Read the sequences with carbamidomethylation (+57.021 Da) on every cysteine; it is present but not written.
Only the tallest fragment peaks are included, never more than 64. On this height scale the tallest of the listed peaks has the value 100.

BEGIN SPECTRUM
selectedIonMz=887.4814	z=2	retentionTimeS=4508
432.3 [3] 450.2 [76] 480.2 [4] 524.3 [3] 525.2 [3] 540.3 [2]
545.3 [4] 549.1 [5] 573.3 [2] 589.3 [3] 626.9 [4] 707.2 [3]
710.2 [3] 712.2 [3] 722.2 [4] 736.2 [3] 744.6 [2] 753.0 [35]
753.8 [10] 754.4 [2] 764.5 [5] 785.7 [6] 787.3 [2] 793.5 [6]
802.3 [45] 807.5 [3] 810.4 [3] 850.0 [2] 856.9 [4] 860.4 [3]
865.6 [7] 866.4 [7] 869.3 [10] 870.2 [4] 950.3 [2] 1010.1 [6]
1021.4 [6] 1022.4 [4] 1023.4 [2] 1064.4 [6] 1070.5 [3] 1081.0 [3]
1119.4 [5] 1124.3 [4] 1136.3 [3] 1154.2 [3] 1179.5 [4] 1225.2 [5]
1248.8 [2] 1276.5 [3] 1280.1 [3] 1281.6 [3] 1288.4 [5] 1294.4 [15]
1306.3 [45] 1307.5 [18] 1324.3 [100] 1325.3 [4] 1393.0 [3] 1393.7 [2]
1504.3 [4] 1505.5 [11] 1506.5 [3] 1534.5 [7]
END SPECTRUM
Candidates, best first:
1. GLPLVDDGGWNTVPISK[Label:13C(6)]: near certain
Chemical formula: C74[13C]6H126N20O25
Calculated monoisotopic mass: 1772.9404 Da
Source protein: Eukaryotic translation initiation factor 4 gamma 1 (Eif4g1, Q6NZJ6)
Location: 1047-1063
Species: Mus musculus
Neutral mass: 1772.948 Da
Identified fragments:
450.2 → y4
549.1 → y5
950.3 → y8
1064.4 → y10
1179.5 → y11
1294.4 → y12
802.3 → y15++
480.2 → b5
710.2 → b7
1124.3 → b11
1324.3 → b13
1534.5 → b15
1276.5 → y12-H2O
1306.3 → b13-H2O
1325.3 → b13 13C

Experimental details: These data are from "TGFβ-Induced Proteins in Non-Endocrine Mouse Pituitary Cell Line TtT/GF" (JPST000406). This one is from Mus musculus. Sample conditions: strain: TtT/GF; material: cultured cells; silac mix: vehicle (light) and SB431542 TGFβ receptor I inhibitor (heavy); fraction: fraction 2. The protease used was trypsin. Instrument | LTQ Orbitrap. Fragment masses are of low resolution, good to about 0.5 m/z.